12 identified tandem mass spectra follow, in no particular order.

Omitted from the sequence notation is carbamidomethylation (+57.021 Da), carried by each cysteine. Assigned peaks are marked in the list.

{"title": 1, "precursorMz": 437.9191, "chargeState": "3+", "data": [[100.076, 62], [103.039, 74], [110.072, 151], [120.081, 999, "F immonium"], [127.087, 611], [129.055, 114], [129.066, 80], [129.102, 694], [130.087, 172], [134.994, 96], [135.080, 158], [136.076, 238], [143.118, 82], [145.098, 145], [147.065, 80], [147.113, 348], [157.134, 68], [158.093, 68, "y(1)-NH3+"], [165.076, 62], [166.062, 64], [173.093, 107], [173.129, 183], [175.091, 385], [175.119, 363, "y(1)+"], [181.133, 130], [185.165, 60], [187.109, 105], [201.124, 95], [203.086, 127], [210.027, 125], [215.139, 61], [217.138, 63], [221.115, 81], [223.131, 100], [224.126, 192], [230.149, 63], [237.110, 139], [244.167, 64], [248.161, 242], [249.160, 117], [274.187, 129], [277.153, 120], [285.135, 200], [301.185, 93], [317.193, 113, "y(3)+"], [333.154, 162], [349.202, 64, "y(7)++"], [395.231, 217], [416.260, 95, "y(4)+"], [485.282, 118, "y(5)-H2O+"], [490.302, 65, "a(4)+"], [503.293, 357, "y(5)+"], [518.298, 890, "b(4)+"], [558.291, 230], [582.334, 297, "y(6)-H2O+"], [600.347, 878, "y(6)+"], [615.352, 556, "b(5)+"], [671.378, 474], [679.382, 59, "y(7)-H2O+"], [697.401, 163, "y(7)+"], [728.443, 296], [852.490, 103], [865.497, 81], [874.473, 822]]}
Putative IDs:
* KIEFPPPSVAAR (99%)
Backbone bonds with an ion: 7 of 11; From protein: 26S proteasome regulatory subunit 8 homolog (RPT6, Q01939); Organism: Saccharomyces cerevisiae; Measured neutral mass: 1310.735 Da

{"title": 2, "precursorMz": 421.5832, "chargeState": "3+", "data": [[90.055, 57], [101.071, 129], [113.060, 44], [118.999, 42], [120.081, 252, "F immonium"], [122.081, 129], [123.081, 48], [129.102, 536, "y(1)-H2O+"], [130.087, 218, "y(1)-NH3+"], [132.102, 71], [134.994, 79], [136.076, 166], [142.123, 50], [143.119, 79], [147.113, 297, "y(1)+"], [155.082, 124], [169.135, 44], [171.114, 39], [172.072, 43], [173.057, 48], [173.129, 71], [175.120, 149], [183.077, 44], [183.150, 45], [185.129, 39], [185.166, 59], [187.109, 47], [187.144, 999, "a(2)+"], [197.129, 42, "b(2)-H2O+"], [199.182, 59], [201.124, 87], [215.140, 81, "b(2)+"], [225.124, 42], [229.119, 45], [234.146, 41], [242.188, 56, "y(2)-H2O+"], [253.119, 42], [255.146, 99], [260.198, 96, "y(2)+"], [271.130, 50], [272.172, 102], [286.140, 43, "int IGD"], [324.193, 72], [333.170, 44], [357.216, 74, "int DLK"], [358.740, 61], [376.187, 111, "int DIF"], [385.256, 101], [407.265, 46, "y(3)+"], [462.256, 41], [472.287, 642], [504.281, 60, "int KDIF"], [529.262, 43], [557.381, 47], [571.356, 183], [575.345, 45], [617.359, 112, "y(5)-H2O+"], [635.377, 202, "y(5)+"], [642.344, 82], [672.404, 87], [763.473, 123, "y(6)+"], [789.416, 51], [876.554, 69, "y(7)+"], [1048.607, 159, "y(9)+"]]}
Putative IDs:
* TIGDLKDIFIK (99%)
Backbone bonds with an ion: 7 of 10; From protein: Methylenetetrahydrofolate reductase 1 (MET12, P46151); Organism: Saccharomyces cerevisiae; Measured neutral mass: 1261.728 Da

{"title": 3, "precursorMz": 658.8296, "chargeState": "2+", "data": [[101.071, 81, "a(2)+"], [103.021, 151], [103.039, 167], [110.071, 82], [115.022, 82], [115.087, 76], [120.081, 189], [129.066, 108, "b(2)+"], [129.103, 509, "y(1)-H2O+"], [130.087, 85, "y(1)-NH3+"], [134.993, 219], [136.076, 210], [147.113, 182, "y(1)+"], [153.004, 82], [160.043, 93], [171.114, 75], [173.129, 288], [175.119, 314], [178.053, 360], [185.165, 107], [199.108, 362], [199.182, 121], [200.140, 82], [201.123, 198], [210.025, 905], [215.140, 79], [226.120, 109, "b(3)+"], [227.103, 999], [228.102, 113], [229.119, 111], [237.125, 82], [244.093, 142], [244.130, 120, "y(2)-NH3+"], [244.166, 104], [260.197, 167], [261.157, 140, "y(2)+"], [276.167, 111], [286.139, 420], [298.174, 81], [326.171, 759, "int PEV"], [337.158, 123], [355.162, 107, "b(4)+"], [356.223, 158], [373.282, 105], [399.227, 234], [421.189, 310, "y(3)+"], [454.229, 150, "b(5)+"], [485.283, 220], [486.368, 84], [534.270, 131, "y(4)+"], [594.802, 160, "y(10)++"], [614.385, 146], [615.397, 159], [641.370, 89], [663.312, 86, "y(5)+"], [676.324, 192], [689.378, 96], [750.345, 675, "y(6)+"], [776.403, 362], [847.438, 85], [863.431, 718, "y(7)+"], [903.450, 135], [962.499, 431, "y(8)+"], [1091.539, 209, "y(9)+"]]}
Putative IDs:
* GAPEVISEICNK (99%)
Backbone bonds with an ion: 10 of 11; From protein: Vacuolar cation-transporting ATPase YPK9 (YPK9, Q12697); Organism: Saccharomyces cerevisiae; Measured neutral mass: 1315.645 Da

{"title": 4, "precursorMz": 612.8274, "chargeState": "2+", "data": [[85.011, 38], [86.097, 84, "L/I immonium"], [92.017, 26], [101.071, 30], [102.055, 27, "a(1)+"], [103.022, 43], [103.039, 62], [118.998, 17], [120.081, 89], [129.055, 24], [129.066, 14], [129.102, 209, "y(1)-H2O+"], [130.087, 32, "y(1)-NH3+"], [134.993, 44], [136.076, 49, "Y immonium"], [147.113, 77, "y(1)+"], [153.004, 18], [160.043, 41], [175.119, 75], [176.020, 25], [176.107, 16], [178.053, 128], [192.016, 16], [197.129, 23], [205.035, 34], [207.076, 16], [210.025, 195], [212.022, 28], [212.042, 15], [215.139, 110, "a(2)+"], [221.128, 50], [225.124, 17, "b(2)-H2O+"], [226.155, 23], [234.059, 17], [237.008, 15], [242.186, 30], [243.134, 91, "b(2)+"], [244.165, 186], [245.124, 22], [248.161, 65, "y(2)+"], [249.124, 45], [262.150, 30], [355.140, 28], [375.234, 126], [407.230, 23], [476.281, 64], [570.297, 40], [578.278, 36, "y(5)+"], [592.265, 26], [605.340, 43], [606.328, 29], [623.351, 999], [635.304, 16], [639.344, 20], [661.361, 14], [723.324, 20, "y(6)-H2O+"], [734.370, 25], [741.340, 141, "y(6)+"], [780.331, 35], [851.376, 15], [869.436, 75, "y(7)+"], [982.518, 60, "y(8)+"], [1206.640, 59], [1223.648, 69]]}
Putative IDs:
* ELLKYSNETK (99%)
Backbone bonds with an ion: 6 of 9; From protein: Large ribosomal subunit protein uL1A (RPL1A, P0CX43); Organism: Saccharomyces cerevisiae; Measured neutral mass: 1223.640 Da

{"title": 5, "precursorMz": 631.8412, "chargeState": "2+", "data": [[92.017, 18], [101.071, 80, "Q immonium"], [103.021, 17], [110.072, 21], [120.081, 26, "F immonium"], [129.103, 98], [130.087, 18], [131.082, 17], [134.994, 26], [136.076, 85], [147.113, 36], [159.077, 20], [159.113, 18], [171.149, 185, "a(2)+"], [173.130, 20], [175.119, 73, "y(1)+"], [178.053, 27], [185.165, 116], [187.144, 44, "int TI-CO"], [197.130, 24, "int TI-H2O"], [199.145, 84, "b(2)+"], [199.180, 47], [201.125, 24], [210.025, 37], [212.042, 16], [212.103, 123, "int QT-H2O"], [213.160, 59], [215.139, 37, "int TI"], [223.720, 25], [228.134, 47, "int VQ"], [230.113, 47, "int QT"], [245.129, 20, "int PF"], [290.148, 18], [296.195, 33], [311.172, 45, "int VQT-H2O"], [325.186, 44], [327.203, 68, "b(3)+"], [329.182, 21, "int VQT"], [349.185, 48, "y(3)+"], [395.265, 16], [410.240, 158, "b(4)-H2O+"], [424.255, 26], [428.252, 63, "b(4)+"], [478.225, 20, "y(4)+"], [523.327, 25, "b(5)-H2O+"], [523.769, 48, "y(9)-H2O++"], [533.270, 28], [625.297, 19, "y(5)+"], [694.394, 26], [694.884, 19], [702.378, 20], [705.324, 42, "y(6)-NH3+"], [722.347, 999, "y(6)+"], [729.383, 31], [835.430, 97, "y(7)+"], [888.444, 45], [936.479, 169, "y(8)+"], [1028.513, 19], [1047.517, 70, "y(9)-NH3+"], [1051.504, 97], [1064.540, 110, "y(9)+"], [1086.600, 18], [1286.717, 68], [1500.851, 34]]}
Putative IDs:
* VVQTIPFESSR (99%)
Backbone bonds with an ion: 8 of 10; From protein: Calcium-transporting ATPase 2 (PMC1, P38929); Organism: Saccharomyces cerevisiae; Measured neutral mass: 1261.668 Da

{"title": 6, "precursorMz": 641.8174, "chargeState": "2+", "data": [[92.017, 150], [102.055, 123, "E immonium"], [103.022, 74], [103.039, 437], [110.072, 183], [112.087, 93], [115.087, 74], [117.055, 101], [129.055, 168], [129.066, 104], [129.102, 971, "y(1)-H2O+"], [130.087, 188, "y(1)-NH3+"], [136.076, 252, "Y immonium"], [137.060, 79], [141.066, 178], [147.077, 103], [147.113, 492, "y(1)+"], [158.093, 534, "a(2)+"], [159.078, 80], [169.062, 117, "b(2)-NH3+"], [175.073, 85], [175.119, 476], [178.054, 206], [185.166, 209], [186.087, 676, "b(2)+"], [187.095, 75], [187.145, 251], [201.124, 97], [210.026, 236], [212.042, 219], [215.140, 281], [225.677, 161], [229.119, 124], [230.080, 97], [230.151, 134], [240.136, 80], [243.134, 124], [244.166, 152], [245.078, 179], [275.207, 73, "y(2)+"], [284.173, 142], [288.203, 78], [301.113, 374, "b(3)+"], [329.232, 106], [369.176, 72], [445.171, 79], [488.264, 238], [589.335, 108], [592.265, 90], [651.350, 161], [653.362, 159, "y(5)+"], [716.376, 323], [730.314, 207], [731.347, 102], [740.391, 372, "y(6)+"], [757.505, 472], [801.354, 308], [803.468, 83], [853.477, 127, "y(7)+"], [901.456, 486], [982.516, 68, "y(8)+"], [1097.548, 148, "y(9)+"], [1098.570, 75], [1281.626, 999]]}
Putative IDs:
* NADELSSYQKK (99%)
Backbone bonds with an ion: 7 of 10; From protein: Proteasome subunit alpha type-6 (PRE5, P40302); Organism: Saccharomyces cerevisiae; Measured neutral mass: 1281.620 Da

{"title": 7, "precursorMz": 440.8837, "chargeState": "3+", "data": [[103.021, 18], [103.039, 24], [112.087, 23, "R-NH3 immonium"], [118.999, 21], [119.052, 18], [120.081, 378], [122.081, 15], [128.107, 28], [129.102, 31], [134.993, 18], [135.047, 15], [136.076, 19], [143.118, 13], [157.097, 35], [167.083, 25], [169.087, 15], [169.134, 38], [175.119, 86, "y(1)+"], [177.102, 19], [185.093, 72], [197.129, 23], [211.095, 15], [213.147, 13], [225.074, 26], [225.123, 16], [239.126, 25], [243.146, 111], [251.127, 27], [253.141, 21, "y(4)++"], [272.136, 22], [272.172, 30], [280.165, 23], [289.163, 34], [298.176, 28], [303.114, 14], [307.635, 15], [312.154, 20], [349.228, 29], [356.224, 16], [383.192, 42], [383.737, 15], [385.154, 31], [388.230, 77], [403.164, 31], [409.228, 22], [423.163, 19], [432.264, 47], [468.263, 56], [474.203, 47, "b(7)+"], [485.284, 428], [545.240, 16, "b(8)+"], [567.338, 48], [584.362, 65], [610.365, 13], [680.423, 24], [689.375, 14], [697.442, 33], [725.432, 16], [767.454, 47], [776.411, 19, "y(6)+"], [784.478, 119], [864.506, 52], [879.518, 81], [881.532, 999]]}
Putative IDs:
* GGSSGAGADRSRSR (90%)
Backbone bonds with an ion: 4 of 13; From protein: RRM domain-containing protein (CHLRE_06g280550v5, A0A2K3DPL4); Organism: Chlamydomonas reinhardtii; Measured neutral mass: 1319.629 Da

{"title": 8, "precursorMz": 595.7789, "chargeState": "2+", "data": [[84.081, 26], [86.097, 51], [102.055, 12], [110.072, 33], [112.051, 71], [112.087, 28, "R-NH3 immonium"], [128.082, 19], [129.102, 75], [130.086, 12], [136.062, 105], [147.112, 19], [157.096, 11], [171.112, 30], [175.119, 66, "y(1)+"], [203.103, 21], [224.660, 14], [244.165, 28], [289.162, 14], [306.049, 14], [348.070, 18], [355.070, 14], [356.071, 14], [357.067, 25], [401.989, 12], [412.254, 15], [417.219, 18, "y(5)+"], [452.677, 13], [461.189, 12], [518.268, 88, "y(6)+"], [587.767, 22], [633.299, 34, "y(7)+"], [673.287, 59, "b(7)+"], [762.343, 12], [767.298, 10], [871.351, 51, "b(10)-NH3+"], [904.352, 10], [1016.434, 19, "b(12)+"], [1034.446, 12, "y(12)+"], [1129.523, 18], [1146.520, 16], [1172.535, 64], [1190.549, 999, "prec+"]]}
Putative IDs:
* RAGGTDDTGGGAR (90%)
Backbone bonds with an ion: 5 of 12; From protein: VWFA domain-containing protein (CHLRE_10g431500v5, A0A2K3D9W5); Organism: Chlamydomonas reinhardtii; Measured neutral mass: 1189.543 Da

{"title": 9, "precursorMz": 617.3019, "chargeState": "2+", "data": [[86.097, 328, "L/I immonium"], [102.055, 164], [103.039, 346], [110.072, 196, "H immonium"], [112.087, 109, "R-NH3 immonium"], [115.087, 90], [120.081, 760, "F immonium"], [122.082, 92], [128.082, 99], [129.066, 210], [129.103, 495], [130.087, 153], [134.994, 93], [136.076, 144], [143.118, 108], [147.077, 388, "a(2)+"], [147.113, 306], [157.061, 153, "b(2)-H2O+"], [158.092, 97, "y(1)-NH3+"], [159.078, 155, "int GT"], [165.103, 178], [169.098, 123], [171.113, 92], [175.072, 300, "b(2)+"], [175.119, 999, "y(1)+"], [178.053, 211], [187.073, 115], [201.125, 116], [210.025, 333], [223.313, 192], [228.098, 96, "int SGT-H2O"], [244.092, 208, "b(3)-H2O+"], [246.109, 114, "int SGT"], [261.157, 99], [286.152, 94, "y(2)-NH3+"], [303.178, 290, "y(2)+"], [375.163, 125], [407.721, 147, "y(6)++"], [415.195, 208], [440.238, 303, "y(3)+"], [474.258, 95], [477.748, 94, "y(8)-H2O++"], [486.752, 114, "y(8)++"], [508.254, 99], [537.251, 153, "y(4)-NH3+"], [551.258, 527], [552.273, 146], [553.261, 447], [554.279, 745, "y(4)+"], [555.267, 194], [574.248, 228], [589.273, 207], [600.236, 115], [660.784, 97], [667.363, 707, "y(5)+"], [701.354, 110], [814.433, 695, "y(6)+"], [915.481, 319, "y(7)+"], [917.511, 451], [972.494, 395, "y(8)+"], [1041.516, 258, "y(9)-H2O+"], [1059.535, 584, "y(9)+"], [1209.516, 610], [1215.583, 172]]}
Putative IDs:
* SSSGTFLNHQR (99%)
Backbone bonds with an ion: 9 of 10; Measured neutral mass: 1232.589 Da

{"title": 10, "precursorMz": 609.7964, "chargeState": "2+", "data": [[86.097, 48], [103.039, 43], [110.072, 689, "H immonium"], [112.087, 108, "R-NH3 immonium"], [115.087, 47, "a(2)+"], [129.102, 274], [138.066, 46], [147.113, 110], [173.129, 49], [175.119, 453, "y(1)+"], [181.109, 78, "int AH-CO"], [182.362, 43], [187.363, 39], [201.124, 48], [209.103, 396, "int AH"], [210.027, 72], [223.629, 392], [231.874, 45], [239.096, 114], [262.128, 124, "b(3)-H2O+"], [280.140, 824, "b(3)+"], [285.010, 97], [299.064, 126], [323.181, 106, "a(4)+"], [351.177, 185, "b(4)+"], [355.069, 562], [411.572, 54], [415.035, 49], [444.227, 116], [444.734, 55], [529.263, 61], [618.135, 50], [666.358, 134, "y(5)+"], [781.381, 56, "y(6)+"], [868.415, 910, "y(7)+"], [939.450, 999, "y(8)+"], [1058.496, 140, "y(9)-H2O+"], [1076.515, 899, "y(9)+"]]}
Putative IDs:
* AAHASDESFKR (99%)
Backbone bonds with an ion: 6 of 10; From protein: Tricalbin-1 (TCB1, Q12466); Organism: Saccharomyces cerevisiae; Measured neutral mass: 1217.578 Da

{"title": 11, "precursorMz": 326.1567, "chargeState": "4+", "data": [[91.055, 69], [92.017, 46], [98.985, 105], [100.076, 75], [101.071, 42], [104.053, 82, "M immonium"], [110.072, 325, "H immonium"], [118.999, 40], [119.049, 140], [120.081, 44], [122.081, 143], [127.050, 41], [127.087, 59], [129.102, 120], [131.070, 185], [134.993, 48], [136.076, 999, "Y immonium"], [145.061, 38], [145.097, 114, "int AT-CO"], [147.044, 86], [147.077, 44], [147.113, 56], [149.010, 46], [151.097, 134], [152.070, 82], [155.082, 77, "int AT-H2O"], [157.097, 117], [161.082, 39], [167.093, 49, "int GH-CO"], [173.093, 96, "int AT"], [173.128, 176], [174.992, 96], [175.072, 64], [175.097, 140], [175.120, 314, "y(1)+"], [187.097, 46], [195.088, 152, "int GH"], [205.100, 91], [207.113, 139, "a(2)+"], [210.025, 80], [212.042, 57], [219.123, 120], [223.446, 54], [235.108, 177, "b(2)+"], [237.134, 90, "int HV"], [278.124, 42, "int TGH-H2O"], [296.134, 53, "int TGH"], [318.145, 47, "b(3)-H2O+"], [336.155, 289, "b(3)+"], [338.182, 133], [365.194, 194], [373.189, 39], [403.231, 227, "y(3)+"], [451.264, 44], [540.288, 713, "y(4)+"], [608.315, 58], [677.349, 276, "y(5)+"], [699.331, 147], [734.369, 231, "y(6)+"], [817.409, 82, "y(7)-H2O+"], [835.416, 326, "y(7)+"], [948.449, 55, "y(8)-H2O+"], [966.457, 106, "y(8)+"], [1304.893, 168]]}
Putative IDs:
* YATMTGHHVER (99%)
Backbone bonds with an ion: 8 of 10; From protein: Isoleucine--tRNA ligase, cytoplasmic (ILS1, P09436); Organism: Saccharomyces cerevisiae; Measured neutral mass: 1300.598 Da

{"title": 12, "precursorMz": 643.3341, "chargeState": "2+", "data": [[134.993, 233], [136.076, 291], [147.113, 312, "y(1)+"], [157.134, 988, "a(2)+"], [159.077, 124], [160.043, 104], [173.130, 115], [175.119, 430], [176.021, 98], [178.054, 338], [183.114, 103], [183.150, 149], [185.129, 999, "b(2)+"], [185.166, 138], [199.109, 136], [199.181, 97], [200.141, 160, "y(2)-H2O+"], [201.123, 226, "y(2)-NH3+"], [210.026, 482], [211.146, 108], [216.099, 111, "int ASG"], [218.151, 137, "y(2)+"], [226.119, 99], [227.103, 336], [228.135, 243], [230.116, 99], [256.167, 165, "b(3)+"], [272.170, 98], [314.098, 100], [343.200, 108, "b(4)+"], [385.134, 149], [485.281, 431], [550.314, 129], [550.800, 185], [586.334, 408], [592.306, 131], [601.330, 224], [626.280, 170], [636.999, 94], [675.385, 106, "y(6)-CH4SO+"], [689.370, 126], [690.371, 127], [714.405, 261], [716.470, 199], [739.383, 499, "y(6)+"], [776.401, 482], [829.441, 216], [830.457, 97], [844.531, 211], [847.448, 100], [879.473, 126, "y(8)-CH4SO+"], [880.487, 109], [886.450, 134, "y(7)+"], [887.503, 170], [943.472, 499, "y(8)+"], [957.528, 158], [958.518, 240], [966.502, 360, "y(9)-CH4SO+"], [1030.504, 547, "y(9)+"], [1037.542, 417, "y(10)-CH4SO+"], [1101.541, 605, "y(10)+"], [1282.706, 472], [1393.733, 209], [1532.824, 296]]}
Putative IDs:
* ALASGFFM(ox)QVAK (99%)
Backbone bonds with an ion: 7 of 11; From protein: Pre-mRNA-splicing factor ATP-dependent RNA helicase PRP43 (PRP43, P53131); Organism: Saccharomyces cerevisiae; Measured neutral mass: 1284.654 Da

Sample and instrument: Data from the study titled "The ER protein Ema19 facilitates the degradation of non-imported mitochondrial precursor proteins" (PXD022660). The study's record names Chlamydomonas reinhardtii and Saccharomyces cerevisiae. Digest: trypsin. The mass spectrometer was Q Exactive HF. Note that fragments of known charge are reported as if singly charged.